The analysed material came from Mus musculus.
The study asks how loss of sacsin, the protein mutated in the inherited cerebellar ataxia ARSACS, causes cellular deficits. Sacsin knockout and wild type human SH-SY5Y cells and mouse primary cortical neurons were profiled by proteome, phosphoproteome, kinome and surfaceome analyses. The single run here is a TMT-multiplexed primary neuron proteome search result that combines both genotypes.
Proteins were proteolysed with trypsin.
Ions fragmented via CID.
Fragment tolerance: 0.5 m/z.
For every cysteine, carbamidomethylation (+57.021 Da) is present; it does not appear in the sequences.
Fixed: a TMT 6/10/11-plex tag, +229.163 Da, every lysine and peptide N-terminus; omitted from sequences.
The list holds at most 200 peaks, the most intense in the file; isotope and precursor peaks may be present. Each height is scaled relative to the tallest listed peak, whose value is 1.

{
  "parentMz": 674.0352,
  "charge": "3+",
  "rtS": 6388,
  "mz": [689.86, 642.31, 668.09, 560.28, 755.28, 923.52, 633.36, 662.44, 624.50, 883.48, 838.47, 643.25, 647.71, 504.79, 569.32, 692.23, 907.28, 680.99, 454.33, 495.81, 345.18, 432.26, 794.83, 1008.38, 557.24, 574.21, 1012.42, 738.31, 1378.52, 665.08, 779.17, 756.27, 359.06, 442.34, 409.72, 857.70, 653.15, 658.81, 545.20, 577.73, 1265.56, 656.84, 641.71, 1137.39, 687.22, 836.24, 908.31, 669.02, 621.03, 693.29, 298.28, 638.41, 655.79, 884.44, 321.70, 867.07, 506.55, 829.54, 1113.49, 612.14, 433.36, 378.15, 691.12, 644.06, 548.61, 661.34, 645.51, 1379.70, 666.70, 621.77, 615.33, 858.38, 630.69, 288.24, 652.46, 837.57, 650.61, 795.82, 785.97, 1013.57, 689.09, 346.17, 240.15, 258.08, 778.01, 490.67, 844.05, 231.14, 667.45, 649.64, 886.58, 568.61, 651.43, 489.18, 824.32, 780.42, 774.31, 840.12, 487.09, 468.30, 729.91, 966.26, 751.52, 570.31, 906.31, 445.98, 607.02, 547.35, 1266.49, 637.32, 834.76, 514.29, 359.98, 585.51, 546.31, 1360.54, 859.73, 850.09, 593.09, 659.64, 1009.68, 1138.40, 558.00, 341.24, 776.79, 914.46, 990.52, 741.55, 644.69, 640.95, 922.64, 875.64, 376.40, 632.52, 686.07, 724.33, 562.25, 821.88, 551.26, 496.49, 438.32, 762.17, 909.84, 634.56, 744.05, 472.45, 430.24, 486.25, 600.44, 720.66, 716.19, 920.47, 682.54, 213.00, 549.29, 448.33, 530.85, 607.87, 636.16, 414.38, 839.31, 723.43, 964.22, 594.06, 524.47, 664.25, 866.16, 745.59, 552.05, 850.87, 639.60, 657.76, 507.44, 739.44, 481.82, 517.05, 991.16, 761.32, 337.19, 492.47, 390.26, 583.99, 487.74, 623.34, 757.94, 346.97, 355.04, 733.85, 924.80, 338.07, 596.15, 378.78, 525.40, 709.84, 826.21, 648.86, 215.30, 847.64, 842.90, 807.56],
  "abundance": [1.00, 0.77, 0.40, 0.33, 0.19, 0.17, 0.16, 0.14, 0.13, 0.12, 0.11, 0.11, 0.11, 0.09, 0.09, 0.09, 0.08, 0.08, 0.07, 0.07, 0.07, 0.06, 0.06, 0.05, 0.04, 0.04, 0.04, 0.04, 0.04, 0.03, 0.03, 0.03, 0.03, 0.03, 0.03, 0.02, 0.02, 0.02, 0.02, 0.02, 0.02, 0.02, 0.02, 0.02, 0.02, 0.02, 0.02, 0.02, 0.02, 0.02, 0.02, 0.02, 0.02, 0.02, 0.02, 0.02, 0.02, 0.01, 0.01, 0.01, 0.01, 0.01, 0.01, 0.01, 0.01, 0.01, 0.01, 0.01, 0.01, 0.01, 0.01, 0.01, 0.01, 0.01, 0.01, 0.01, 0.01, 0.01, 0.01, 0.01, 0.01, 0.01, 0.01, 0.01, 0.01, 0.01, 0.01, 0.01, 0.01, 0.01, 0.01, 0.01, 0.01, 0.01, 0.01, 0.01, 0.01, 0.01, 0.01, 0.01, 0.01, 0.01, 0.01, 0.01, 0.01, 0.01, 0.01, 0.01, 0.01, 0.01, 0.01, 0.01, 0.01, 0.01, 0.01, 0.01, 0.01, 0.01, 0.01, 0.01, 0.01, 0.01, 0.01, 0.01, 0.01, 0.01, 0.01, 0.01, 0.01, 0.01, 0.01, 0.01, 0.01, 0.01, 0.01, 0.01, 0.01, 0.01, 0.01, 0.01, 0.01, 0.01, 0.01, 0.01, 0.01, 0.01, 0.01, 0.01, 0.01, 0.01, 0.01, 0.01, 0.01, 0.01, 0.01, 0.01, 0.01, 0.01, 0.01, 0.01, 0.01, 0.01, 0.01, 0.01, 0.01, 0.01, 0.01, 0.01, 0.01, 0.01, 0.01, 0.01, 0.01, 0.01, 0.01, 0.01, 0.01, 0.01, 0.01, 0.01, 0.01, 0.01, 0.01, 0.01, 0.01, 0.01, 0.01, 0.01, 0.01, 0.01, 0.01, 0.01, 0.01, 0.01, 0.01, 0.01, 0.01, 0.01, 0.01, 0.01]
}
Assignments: 345.18 = y3 +GLR, 432.26 = y4 +S, 545.20 = y5 +L, 642.31 = y6 +P, 755.28 = y7 +L, 883.48 = y8 +Q, 442.34 = y8++, 1012.42 = y9 +E, 557.24 = y10++ +T, 665.08 = y13++ +SGA, 692.23 = b4, 779.17 = b5 +S, 907.28 = b7 +GA, 1008.38 = b8 +T, 504.79 = b8++, 569.32 = b9++ +E, 1265.56 = b10 +Q, 633.36 = b10++, 1378.52 = b11 +L, 689.86 = b11++, 794.83 = b13++ +PL, 838.47 = b14++ +S, 923.52 = b16++ +GL, 495.81 = b8-H2O++, 560.28 = b9-H2O++, 624.50 = b10-H2O++, 680.99 = b11-H2O++, 668.09 = p-H2O+++, 433.36 = y4 13C, 546.31 = y5 13C, 643.25 = y6 13C, 693.29 = b4 13C, 756.27 = y7 13C, 884.44 = y8 13C, 908.31 = b7 13C, 1013.57 = y9 13C, 1266.49 = b10 13C, 1379.70 = b11 13C
Peptide candidates: {"YDLASGATEQLPLSGLR": "firm, 99%"}
Calculated mass: 2019.0840 Da
Precursor mass error: -0.1 ppm
Intensity explained: 75%
Bond coverage: 11 of 16
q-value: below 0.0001
Protein's organism: Mus musculus